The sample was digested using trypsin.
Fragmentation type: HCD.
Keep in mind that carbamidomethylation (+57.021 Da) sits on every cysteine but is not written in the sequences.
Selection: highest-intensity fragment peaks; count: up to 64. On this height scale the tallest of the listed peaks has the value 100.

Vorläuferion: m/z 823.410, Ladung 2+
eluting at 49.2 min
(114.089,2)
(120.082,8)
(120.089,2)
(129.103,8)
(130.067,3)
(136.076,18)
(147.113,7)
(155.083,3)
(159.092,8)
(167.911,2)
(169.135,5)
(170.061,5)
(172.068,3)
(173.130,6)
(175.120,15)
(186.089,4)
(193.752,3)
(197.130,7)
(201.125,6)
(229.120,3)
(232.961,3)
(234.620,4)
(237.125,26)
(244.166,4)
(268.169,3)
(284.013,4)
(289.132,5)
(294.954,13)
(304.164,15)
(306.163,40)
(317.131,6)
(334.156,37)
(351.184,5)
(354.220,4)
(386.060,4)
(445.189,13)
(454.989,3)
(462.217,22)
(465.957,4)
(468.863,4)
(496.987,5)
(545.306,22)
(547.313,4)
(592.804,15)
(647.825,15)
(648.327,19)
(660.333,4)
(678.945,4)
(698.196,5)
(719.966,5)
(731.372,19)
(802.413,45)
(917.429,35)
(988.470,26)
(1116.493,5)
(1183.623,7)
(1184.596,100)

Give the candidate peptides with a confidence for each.
WFQPVAN(+0.98)AADAEAVR (prob. 0.99)

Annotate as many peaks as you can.
175.12 [y1], 545.31 [y5], 660.33 [y6], 731.37 [y7], 802.41 [y8], 917.43 [y9], 988.47 [y10], 1184.60 [y12], 592.80 [y12(2+)], 334.16 [b2], 462.22 [b3], 647.83 [y13-H2O(2+)], 648.33 [y13-NH3(2+)], 445.19 [b3-NH3], 306.16 [a2], 169.14 [PV-CO internal], 197.13 [PV internal], 268.17 [PVA internal], 120.08 [imm(F)], 159.09 [imm(W)]

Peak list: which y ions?
y1, y5, y6, y7, y8, y9, y10 and y12.